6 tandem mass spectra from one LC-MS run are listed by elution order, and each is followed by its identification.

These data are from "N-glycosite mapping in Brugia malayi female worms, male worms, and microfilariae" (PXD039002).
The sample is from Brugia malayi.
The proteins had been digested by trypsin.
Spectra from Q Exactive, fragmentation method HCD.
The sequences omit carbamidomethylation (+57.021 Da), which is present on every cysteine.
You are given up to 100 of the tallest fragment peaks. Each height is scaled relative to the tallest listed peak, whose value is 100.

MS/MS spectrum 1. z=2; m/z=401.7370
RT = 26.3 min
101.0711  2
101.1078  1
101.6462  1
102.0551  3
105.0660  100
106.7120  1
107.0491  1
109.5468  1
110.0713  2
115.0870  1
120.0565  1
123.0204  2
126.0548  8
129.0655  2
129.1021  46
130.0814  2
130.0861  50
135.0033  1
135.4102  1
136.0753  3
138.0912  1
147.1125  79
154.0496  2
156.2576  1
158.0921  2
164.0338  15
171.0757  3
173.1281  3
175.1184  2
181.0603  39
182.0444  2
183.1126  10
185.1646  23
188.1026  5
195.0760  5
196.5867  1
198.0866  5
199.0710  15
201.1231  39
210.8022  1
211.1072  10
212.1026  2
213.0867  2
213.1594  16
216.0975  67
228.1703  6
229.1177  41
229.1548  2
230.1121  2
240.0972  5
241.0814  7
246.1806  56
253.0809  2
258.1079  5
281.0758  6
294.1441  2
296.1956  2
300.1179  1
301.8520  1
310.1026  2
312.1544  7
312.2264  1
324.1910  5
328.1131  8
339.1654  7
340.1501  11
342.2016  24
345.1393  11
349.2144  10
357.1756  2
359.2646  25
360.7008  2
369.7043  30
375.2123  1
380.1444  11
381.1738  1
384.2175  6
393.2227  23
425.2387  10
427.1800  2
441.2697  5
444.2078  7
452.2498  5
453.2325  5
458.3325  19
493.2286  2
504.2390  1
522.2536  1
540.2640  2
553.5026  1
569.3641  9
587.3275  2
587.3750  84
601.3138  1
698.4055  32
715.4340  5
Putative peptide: SQEVIVK
Match confidence: very strong, 99%
Error: -0.2 ppm
Observed mass: 801.459 Da
Peak identities: 101.0711 [imm Q] | 101.1078 [imm K] | 102.0551 [imm E] | 129.1021 [y1-H2O] | 130.0861 [y1-NH3] | 147.1125 [y1] | 185.1646 [internal VI-CO] | 188.1026 [a2] | 198.0866 [b2-H2O] | 199.0710 [b2-NH3] | 201.1231 [internal EV-CO] | 211.1072 [internal EV-H2O] | 213.1594 [internal VI] | 216.0975 [b2] | 228.1703 [y2-H2O] | 229.1177 [internal EV] | 229.1548 [y2-NH3] | 230.1121 [internal QE-CO] | 240.0972 [internal QE-H2O] | 246.1806 [y2] | 258.1079 [internal QE] | 312.2264 [internal VIV] | 324.1910 [internal EVI-H2O] | 328.1131 [b3-NH3] | 339.1654 [internal QEV-H2O] | 342.2016 [internal EVI] | 345.1393 [b3] | 349.2144 [y6-H2O 2+] | 357.1756 [internal QEV] | 359.2646 [y3] | 393.2227 [parent-NH3 2+] | 427.1800 [b4-NH3] | 441.2697 [internal EVIV] | 444.2078 [b4] | 458.3325 [y4] | 540.2640 [b5-NH3] | 569.3641 [y5-H2O] | 587.3750 [y5] | 698.4055 [y6-NH3] | 715.4340 [y6]

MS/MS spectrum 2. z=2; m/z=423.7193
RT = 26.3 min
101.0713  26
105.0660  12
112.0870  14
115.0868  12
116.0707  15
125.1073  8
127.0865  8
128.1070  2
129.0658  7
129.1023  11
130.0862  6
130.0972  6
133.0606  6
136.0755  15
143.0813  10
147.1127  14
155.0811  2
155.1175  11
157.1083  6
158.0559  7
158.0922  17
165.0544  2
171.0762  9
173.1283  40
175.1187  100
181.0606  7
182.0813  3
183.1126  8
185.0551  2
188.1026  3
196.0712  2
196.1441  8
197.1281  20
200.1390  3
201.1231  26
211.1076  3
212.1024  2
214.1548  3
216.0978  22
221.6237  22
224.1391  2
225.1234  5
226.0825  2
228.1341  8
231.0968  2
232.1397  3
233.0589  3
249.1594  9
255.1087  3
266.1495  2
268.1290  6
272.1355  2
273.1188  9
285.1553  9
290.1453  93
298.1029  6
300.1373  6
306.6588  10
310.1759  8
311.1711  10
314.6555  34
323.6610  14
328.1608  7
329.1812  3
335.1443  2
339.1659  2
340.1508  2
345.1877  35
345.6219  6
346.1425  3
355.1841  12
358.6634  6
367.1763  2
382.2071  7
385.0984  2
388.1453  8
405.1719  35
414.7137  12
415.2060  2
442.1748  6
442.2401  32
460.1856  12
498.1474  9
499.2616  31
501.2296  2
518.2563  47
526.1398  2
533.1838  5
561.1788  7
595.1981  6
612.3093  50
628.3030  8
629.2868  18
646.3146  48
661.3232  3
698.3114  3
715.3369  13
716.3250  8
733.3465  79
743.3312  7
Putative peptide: LSQLDDR
Match confidence: very strong, 99%
Error: -0.3 ppm
Observed mass: 845.424 Da
Peak identities: 101.0713 [imm Q] | 112.0870 [imm R-NH3] | 157.1083 [y1-H2O] | 158.0922 [y1-NH3] | 173.1283 [a2] | 175.1187 [y1] | 183.1126 [b2-H2O] | 188.1026 [internal SQ-CO] | 201.1231 [b2] | 216.0978 [internal SQ] | 272.1355 [y2-H2O] | 273.1188 [y2-NH3] | 290.1453 [y2] | 311.1711 [b3-H2O] | 314.6555 [y5-H2O 2+] | 323.6610 [y5 2+] | 329.1812 [b3] | 358.6634 [y6-NH3 2+] | 367.1763 [y6 2+] | 388.1453 [y3-NH3] | 405.1719 [y3] | 414.7137 [parent-H2O 2+] | 415.2060 [parent-NH3 2+] | 501.2296 [y4-NH3] | 518.2563 [y4] | 628.3030 [y5-H2O] | 629.2868 [y5-NH3] | 646.3146 [y5] | 715.3369 [y6-H2O] | 716.3250 [y6-NH3] | 733.3465 [y6]

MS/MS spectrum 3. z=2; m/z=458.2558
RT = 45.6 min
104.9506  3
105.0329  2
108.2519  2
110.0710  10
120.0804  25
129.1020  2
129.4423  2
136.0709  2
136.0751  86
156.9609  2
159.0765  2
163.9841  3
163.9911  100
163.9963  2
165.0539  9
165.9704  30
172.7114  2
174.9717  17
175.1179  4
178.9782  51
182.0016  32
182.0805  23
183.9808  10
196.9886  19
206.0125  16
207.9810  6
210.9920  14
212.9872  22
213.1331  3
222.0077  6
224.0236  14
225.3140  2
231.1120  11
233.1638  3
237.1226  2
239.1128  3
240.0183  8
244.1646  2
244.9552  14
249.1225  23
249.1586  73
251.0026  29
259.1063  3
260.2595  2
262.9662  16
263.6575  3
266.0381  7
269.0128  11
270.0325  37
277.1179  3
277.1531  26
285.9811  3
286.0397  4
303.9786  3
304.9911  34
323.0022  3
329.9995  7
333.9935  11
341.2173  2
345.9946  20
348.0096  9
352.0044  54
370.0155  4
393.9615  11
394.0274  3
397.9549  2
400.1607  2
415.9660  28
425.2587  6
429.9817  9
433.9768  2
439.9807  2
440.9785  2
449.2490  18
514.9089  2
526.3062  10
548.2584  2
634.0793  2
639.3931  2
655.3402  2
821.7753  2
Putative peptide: EFLTHIR
Match confidence: strong, 85%
Error: -0.4 ppm
Taxon: Brugia malayi
Observed mass: 914.497 Da
Peak identities: 110.0710 [imm H] | 120.0804 [imm F] | 175.1179 [y1] | 249.1225 [a2] | 259.1063 [b2-H2O] | 263.6575 [y4 2+] | 277.1179 [b2] | 425.2587 [y3] | 449.2490 [parent-H2O 2+] | 526.3062 [y4] | 639.3931 [y5]

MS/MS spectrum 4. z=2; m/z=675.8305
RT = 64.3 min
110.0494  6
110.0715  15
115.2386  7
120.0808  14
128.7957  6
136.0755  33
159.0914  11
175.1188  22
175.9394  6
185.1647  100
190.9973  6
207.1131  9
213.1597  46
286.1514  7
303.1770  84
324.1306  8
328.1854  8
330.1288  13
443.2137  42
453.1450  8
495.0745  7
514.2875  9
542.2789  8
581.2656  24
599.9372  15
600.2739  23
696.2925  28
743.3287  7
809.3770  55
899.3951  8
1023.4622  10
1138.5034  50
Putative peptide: LVDDVIDYDQR
Match confidence: very strong, 99%
Error: +0.1 ppm
Taxon: Brugia malayi
Observed mass: 1349.646 Da
Peak identities: 136.0755 [imm Y] | 175.1188 [y1] | 185.1647 [a2] | 213.1597 [b2] | 286.1514 [y2-NH3] | 303.1770 [y2] | 328.1854 [b3] | 330.1288 [internal VDD] | 443.2137 [b4] | 514.2875 [a5] | 542.2789 [b5] | 581.2656 [y4] | 696.2925 [y5] | 809.3770 [y6] | 1023.4622 [y8] | 1138.5034 [y9]

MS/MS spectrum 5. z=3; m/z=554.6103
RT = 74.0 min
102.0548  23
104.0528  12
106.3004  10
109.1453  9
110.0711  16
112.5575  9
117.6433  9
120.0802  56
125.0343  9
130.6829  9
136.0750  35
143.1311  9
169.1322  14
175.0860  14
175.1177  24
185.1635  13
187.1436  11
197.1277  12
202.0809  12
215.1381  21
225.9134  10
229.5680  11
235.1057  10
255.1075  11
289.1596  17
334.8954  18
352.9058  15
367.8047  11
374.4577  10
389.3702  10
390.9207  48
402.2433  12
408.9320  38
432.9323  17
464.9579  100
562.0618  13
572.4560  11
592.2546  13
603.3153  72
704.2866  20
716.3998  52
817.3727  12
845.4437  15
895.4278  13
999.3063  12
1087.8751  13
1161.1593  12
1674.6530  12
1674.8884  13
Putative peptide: ITDMDQIEISNLNR
Match confidence: very strong, 99%
Error: +0.0 ppm
Observed mass: 1660.809 Da
Peak identities: 102.0548 [imm E] | 104.0528 [imm M] | 175.1177 [y1] | 187.1436 [a2] | 197.1277 [b2-H2O] | 215.1381 [b2] | 289.1596 [y2] | 402.2433 [y3] | 603.3153 [y5] | 704.2866 [b6] | 716.3998 [y6] | 817.3727 [b7] | 845.4437 [y7]

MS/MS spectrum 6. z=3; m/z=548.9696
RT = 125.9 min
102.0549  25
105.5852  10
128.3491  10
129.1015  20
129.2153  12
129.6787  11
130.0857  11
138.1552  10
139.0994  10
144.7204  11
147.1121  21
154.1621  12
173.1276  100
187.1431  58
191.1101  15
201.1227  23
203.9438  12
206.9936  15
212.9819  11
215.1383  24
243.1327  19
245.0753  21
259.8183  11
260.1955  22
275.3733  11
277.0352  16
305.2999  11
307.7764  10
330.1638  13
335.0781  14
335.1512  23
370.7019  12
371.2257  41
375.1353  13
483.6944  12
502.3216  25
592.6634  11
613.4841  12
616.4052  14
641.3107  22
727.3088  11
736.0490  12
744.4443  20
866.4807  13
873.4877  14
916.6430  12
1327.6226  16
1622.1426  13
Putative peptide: TVTIDELEELIELK
Match confidence: strong, 90%
Error: +0.0 ppm
Taxon: Brugia malayi
Observed mass: 1643.887 Da
Peak identities: 102.0549 [imm E] | 129.1015 [y1-H2O] | 130.0857 [y1-NH3] | 147.1121 [y1] | 173.1276 [a2] | 201.1227 [b2] | 260.1955 [y2] | 330.1638 [internal TID] | 371.2257 [y3-H2O] | 502.3216 [y4] | 641.3107 [b6-H2O] | 744.4443 [y6] | 873.4877 [y7]